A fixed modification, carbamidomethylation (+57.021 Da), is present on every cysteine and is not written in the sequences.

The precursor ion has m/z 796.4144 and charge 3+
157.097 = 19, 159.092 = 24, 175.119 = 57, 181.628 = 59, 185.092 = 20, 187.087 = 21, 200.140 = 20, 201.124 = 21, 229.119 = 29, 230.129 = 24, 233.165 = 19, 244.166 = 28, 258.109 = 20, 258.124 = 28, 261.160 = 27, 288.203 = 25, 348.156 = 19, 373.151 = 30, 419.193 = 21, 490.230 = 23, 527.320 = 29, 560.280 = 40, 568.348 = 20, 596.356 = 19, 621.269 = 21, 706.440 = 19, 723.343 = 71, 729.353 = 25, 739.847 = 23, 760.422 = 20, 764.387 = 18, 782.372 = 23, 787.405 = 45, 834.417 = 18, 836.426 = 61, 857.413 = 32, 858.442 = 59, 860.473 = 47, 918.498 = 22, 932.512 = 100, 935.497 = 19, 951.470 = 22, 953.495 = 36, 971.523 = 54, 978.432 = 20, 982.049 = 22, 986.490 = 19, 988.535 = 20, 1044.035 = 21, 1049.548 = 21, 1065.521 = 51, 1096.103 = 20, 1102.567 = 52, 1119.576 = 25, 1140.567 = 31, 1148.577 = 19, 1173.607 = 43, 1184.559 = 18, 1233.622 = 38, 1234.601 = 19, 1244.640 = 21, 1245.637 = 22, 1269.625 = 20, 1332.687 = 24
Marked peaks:
175.119 → y1 +R
560.280 → y5
723.343 → y6 +Y
836.426 → y7 +L
935.497 → y8 +V
568.348 → b5
951.470 → y16-NH3++
Putative peptide: LLQNVLEQEQEQVLYSSPNR
Confidence: 0.90
Mods: none; Monoisotopic mass: 2386.2129 Da; Precursor error: +3.6 ppm; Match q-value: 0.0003; Measured neutral mass: 2386.221 Da

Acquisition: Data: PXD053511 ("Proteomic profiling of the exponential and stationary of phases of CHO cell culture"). Biological source: Cricetulus griseus. Proteins were digested with trypsin. Fragmentation: HCD; instrument: Orbitrap Eclipse.